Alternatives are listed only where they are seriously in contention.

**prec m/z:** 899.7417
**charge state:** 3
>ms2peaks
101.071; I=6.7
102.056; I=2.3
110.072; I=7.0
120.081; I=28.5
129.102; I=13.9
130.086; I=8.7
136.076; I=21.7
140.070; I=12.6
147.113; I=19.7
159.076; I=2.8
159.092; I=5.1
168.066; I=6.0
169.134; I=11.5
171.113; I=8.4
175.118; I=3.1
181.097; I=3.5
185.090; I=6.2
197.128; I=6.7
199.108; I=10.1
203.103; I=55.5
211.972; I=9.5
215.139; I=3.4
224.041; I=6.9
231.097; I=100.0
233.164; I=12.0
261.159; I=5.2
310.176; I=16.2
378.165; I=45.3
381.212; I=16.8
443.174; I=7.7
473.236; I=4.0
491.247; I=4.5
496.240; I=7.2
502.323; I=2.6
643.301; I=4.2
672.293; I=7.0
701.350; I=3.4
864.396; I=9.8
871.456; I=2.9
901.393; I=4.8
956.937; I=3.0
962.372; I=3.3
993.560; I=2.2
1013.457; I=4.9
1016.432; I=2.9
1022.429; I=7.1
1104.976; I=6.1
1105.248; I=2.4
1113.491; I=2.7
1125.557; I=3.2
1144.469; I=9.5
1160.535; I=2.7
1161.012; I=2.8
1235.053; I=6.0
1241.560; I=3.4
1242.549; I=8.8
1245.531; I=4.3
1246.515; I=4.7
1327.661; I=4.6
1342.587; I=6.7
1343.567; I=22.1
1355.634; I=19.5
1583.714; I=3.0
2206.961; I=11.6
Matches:
1. TEFLYMGRDQLPTEDEQ(+0.98)FDAYK	0.80
2. TEFLYMGRDQ(+0.98)LPTEDEQFDAYK	0.15
Taxon: Bacillus subtilis
Peak annotations (first sequence): imm. Q at 101.071, imm. E at 102.056, imm. F at 120.081, y1-H2O+ at 129.102, y1-NH3+ at 130.086, imm. Y at 136.076, y1+ at 147.113, internal-PT-CO at 171.113, internal-PT-H2O at 181.097, internal-PT at 199.108, a2+ at 203.103, b2+ at 231.097, internal-FL-CO at 233.164, internal-FL at 261.159, y2+ at 310.176, b3+ at 378.165, y3+ at 381.212, internal-PTED at 443.174, b4-H2O+ at 473.236, b4+ at 491.247, y4+ at 496.240, y5+ at 643.301, y11++ at 672.293, y7+ at 901.393, y16++ at 956.937, y17-H2O++ at 1013.457, y8+ at 1016.432, b9+ at 1113.491, y19++ at 1160.535, b10+ at 1241.560, y10+ at 1246.515, y11+ at 1343.567, y18+ at 2206.961

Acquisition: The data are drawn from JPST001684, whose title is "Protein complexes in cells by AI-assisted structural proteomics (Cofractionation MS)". organism=Bacillus subtilis subsp. subtilis str. 168. Sample conditions: strain: 168. The peptides come from proteins digested with trypsin. Acquisition instrument: Q Exactive.